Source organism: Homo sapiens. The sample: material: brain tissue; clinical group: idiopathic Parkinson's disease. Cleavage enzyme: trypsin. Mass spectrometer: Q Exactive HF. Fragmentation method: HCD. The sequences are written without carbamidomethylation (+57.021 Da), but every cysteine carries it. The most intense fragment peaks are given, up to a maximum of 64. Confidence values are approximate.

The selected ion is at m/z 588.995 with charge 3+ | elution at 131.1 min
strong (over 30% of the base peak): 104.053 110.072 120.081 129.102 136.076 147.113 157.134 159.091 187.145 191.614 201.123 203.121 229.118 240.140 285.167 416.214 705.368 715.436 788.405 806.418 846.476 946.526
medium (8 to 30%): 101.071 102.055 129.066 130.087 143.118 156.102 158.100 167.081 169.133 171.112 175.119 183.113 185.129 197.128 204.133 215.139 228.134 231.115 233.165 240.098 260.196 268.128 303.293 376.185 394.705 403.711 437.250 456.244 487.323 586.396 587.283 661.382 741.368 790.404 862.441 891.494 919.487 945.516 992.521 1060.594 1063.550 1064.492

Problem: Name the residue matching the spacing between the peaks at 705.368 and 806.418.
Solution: That is a gap of 101.050, so it matches threonine (T) (residue mass 101.048).

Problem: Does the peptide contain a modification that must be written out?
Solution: Nope.

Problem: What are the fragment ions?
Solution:
147.11,y1 +K
260.20,y2 +L
187.15,y3(2+) +L
487.32,y4 +N
586.40,y5 +V
715.44,y6 +E
846.48,y7 +M
285.17,b2 +RQ
191.61,b3(2+) +P
240.14,b4(2+) +P
705.37,b6 +PE
806.42,b7 +T
403.71,b7(2+)
129.10,y1-H2O
130.09,y1-NH3
788.41,b7-H2O
394.71,b7-H2O(2+)
456.24,EVNL internal
101.07,immonium Q
102.06,immonium E
104.05,immonium M

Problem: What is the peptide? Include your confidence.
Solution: RQPPPETIMEVNLLK
Probability: 99%
Other candidates: nothing close

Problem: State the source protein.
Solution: Disks large homolog 3 (DLG3, Q92796), residues 217 to 231.

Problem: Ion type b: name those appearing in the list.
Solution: b2, b3, b4, b6 and b7.

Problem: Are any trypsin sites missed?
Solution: 1, located after R1.

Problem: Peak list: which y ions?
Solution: y1, y2, y3, y4, y5, y6 and y7.